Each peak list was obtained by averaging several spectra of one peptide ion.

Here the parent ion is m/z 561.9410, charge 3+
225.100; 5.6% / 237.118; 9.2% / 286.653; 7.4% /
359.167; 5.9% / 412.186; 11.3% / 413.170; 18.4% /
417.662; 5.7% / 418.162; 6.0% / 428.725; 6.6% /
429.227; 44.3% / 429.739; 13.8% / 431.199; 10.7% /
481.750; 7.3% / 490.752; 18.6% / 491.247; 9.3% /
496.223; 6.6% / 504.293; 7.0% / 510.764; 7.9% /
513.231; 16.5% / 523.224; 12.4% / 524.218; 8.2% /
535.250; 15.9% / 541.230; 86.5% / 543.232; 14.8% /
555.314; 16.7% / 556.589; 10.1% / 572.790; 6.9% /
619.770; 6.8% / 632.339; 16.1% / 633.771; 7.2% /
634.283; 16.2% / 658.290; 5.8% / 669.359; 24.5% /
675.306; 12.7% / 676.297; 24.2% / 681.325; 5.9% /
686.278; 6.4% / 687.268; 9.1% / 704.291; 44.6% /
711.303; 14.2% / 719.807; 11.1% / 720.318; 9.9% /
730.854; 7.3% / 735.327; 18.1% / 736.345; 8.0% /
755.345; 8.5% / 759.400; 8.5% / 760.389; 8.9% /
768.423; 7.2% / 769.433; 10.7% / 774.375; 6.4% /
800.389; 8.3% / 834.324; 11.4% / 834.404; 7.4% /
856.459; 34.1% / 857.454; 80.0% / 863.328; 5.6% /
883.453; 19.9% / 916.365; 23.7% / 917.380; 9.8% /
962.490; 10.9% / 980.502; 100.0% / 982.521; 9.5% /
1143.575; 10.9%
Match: HSSTQYPDVNHATVK
Match confidence: high
Competing matches: none
PTMs: none
Molecular formula: C72H110N22O25
Matched intensity: 53%
Stretches of unproven order: H1-S2, S3-T4, A12-T13, V14-K15
Peak assignments:
b2: 225.100
b4: 413.170
y9-H2O(2+): 481.750
y9(2+): 490.752
y9(2+) iso1: 491.247
a5: 513.231
b5-H2O: 523.224
b5: 541.230
y5: 555.314
b11(2+): 633.771
int PDVNHA: 634.283
y6: 669.359
a6: 676.297
b6-H2O: 686.278
b6-NH3: 687.268
b6: 704.291
b13-NH3(2+): 711.303
b13(2+): 719.807
b13(2+) iso1: 720.318
y7: 768.423
y8: 883.453
b8: 916.365
b8 iso1: 917.380
y9-H2O: 962.490
y9: 980.502
y10: 1143.575

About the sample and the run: Sample: Zea mays. The data were collected using CID fragmentation.